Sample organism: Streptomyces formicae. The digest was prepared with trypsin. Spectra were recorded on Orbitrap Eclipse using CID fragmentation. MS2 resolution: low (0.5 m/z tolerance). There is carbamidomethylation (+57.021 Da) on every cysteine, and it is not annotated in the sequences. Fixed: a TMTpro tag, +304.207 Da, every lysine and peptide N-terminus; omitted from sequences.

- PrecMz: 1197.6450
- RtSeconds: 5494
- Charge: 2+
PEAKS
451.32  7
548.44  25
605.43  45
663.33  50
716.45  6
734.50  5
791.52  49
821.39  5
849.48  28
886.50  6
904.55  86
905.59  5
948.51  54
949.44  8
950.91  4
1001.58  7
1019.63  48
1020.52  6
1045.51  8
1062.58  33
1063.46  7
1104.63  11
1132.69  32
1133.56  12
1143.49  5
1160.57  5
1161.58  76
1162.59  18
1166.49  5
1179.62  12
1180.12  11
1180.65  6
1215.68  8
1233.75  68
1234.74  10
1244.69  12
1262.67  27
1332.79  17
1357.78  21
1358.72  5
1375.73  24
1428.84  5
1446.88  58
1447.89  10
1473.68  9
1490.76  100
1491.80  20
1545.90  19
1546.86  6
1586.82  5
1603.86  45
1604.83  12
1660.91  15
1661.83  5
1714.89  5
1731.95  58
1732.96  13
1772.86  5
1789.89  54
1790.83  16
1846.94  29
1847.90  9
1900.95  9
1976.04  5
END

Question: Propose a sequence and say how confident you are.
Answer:
1. NEDWVNVTLDLGEGPK - 99%

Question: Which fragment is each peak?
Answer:
ion	m/z
y1+	451.32
y2+	548.44
y3+	605.43
b3+	663.33
y4-H2O+	716.45
y4+	734.50
y5+	791.52
a4+	821.39
b4+	849.48
y6-H2O+	886.50
y6+	904.55
y6+ 13C	905.59
b5+	948.51
b5+ 13C	949.44
y7-H2O+	1001.58
y7+	1019.63
y7+ 13C	1020.52
b6-NH3+	1045.51
b6+	1062.58
b6+ 13C	1063.46
y8+	1132.69
y8+ 13C	1133.56
b7-H2O+	1143.49
b7+	1161.58
b7+ 13C	1162.59
y9-H2O+	1215.68
y9+	1233.75
y9+ 13C	1234.74
b8-H2O+	1244.69
b8+	1262.67
y10+	1332.79
b9-H2O+	1357.78
b9+	1375.73
y11-H2O+	1428.84
y11+	1446.88
y11+ 13C	1447.89
b10-NH3+	1473.68
b10+	1490.76
b10+ 13C	1491.80
y12+	1545.90
y12+ 13C	1546.86
b11-NH3+	1586.82
b11+	1603.86
b11+ 13C	1604.83
b12+	1660.91
b12+ 13C	1661.83
y13-NH3+	1714.89
y13+	1731.95
y13+ 13C	1732.96
b13-NH3+	1772.86
b13+	1789.89
b13+ 13C	1790.83
b14+ or y14+	1846.94
y15+	1976.04

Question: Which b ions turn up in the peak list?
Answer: b3, b4, b5, b6, b7, b8, b9, b10, b11, b12 and b13.